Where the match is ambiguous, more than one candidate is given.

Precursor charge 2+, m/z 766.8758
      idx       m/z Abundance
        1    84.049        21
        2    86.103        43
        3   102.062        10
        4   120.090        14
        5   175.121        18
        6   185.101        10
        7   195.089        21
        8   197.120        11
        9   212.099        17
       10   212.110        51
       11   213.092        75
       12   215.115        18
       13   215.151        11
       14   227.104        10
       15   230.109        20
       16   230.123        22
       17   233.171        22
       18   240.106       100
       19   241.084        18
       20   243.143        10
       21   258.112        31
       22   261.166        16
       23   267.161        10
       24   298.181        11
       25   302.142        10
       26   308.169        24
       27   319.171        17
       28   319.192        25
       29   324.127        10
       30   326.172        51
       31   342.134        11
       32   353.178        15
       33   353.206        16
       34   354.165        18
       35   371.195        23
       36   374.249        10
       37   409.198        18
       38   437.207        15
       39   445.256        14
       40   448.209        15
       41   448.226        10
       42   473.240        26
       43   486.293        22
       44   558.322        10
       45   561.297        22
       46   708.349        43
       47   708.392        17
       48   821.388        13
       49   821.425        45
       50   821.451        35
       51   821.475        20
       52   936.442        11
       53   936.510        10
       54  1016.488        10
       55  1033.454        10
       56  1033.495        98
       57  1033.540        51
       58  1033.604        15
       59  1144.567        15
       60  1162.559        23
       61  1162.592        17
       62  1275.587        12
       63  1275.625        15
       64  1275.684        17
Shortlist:
1) QEIEPDIFIESGR 99%
Modifications: none
Molecular formula: C67H105N17O24
Calculated mass: 1531.7518 Da
Precursor mass error: -9.6 ppm
Cleavages seen: 10 of 12
Neutral mass: 1531.737 Da
Ion assignments: 175.12 [y(1)] | 215.12 [y(2)-NH3] | 230.11 [a(2)] | 240.11 [b(2)-H2O] | 241.08 [b(2)-NH3] | 258.11 [b(2)] | 302.14 [y(3)-NH3] | 319.17 [y(3)] | 326.17 [internal PDI] | 342.13 [internal EPD] | 353.18 [b(3)-H2O] | 354.17 [b(3)-NH3] | 371.20 [b(3)] | 374.25 [internal IFI] | 448.21 [y(4)] | 473.24 [internal PDIF] | 561.30 [y(5)] | 708.35 [y(6)] | 821.45 [y(7)] | 936.51 [y(8)] | 1016.49 [y(9)-NH3] | 1033.54 [y(9)] | 1144.57 [y(10)-H2O] | 1162.56 [y(10)] | 1275.68 [y(11)]

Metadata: Sample details: organism: Helicobacter pylori. Digestion of the proteins employed trypsin.